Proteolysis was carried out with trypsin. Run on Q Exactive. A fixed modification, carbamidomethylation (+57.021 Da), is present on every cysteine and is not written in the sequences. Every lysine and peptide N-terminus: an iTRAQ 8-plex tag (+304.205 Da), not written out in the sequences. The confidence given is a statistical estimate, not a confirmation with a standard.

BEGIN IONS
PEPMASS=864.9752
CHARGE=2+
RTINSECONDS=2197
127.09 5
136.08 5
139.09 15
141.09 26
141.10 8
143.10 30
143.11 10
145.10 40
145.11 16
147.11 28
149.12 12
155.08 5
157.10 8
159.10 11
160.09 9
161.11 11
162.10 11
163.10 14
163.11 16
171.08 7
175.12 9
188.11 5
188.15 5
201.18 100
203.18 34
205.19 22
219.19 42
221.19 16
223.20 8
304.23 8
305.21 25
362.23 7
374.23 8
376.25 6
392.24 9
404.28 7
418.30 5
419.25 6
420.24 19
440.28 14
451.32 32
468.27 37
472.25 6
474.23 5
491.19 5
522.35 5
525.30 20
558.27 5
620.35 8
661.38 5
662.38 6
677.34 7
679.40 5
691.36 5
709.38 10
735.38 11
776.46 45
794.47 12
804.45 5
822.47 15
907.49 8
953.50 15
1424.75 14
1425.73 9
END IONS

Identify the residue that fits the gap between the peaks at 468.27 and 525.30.
Taking the difference yields 57.03, in agreement with glycine (G), residue mass 57.02.

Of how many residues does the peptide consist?
Length: 11 residues.

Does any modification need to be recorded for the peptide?
Negative.

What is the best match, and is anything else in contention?
YGPSLMPGGNK (0.99)

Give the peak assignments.
451.32: y1; 679.40: y4; 776.46: y5; 907.49: y6; 468.27: b1; 525.30: b2; 709.38: b4; 822.47: b5; 953.50: b6; 662.38: y4-17; 691.36: b4-18; 804.45: b5-18; 440.28: a1; 794.47: a5; 136.08: imm. Y; 305.21: tag ion

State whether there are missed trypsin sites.
There are none.

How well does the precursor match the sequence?
Calculated m/z 864.9818 implies an error of -7.6 ppm.

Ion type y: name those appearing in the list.
y1, y4, y5 and y6.